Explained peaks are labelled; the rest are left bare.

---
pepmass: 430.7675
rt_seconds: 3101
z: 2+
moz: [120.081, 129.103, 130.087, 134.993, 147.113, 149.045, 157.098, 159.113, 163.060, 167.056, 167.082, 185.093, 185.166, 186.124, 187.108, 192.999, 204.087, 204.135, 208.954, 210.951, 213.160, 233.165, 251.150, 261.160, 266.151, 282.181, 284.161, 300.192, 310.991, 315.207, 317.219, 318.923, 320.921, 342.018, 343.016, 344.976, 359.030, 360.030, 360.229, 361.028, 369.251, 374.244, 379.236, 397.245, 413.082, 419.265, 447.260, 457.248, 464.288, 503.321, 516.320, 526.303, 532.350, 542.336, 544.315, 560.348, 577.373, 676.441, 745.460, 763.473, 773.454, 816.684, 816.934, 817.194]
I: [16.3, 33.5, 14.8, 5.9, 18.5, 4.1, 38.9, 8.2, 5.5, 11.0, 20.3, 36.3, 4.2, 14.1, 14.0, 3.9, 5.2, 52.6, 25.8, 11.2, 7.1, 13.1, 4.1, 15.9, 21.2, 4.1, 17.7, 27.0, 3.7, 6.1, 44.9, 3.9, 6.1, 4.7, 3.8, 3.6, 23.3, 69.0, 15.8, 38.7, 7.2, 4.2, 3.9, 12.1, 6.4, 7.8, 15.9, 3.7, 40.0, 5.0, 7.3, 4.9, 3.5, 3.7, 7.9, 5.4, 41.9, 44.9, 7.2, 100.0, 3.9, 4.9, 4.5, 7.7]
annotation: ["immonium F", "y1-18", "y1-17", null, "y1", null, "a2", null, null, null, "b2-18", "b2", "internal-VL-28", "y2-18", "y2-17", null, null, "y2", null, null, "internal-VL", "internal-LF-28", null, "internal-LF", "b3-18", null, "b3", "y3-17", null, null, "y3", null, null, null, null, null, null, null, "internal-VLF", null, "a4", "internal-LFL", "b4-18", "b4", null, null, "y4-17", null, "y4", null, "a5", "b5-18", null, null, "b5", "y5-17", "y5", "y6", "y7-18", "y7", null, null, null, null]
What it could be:
#1 PSVLFLGK | 0.99
Mods: none; Formula: C42H69N9O10; Calculated mass: 859.5167 Da; Error: +4.3 ppm; Share of listed intensity explained: 71%; Protein: Serpin A12 (SERPINA12, Q8IW75); Order not shown by the fragments: none

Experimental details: The biological source of the sample is Homo sapiens. Fragmentation mode: HCD.